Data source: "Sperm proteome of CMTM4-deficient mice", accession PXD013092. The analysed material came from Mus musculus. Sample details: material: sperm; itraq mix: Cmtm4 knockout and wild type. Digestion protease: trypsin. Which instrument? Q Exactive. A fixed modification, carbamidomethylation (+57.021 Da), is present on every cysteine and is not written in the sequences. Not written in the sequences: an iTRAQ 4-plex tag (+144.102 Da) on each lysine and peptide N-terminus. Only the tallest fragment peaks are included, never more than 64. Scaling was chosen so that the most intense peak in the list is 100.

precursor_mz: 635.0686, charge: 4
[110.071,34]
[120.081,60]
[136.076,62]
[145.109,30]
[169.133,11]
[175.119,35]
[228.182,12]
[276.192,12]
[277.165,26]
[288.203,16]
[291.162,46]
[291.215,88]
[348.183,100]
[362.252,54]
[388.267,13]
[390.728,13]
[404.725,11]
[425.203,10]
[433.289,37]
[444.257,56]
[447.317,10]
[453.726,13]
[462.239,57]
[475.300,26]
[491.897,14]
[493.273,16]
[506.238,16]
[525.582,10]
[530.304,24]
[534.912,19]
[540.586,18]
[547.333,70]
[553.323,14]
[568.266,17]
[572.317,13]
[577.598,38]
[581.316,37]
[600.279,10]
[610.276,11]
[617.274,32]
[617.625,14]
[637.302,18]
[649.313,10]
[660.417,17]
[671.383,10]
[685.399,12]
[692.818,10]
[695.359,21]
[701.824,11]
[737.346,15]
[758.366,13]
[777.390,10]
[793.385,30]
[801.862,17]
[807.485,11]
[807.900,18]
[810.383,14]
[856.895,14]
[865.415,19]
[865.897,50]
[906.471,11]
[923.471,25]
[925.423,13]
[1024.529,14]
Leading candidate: LGEHNIDVLEGNEQFINAAK with a calcium ion in place of two protons (+37.947 Da); the site is not settled 0.90
Fragment ions: y(1) = 291.215 | y(2) = 362.252 | y(3) = 433.289 | y(4) = 547.333 | y(5) = 660.417 | y(6) = 807.485 | y(11)^2 = 701.824 | y(12)^2 = 758.366 | y(13)^2 = 807.900 | y(14)^2 = 865.415 | b(3) = 444.257 | b(4) = 581.316 | b(4)^2 = 291.162 | b(5) = 695.359 | b(5)^2 = 348.183 | b(6)^2 = 404.725 | b(7) = 923.471 | b(7)^2 = 462.239 | b(12)^2 = 737.346 | b(13)^2 = 801.862 | b(14)^2 = 865.897 | y(4)-17 = 530.304 | y(11)-18^2 = 692.818 | b(7)-17^2 = 453.726 | b(14)-18^2 = 856.895 | a(4) = 553.323 | imm(H) = 110.071 | imm(F) = 120.081 | whole tag = 145.109